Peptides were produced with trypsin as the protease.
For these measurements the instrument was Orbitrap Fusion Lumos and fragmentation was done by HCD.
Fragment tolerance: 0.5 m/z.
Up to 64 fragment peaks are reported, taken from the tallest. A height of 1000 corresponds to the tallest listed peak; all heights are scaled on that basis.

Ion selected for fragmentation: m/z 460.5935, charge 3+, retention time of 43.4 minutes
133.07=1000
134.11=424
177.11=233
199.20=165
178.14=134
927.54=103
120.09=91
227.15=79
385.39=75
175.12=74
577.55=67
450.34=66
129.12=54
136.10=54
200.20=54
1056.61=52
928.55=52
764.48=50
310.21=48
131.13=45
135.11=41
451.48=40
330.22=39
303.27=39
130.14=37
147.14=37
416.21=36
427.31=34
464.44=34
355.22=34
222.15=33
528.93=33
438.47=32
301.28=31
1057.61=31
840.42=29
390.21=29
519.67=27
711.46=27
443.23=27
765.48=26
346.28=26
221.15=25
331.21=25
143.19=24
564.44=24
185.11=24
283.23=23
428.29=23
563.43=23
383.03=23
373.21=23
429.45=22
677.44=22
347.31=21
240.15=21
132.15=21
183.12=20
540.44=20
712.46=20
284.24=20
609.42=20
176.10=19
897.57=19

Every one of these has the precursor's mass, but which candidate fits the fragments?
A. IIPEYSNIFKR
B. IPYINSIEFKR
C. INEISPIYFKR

Pick A, IIPEYSNIFKR.

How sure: very strong, 99%
Peak annotations: 120.09 -> immonium F; 136.10 -> immonium Y; 175.12 -> y1; 199.20 -> a2; 303.27 -> y2; 450.34 -> y3; 464.44 -> y7^2+; 528.93 -> y8^2+; 563.43 -> y4; 677.44 -> y5; 764.48 -> y6; 765.48 -> y6 iso1; 927.54 -> y7; 928.55 -> y7 iso1; 1056.61 -> y8; 1057.61 -> y8 iso1